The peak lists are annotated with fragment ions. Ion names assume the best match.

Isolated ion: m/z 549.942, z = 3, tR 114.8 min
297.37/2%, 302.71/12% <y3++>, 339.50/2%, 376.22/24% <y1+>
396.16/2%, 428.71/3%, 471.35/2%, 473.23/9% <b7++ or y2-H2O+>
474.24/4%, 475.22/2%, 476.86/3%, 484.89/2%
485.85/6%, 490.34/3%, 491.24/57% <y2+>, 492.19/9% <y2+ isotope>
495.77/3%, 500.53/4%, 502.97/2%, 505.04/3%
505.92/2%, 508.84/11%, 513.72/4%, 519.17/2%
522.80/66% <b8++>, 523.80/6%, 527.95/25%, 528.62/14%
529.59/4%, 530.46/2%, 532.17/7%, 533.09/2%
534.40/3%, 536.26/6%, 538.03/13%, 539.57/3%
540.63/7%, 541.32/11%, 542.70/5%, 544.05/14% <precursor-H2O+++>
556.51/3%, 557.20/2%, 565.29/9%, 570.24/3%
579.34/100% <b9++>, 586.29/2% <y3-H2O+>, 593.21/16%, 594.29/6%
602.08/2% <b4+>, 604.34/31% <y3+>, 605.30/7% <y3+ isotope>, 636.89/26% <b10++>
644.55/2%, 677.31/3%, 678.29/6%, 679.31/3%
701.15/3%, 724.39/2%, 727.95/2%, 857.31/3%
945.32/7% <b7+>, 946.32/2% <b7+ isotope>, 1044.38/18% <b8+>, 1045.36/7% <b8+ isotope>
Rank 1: M(+15.99)HMWVEDVLDK(+229.16)
P(correct): 70%
Next best: MHM(+15.99)WVEDVLDK(+229.16) 25%
The peaks do not settle the modification site.
From protein: Prenylcysteine oxidase 1 (PCYOX1, Q9UHG3); Position in protein: 152-162; Taxon: Homo sapiens; Precursor neutral mass: 1646.804 Da

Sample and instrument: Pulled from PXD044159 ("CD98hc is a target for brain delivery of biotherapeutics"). In terms of species, the sample is from Homo sapiens. Protease used: trypsin. The instrument in this experiment was Orbitrap Fusion; ions were fragmented by CID. Fragment tolerance: 0.5 m/z.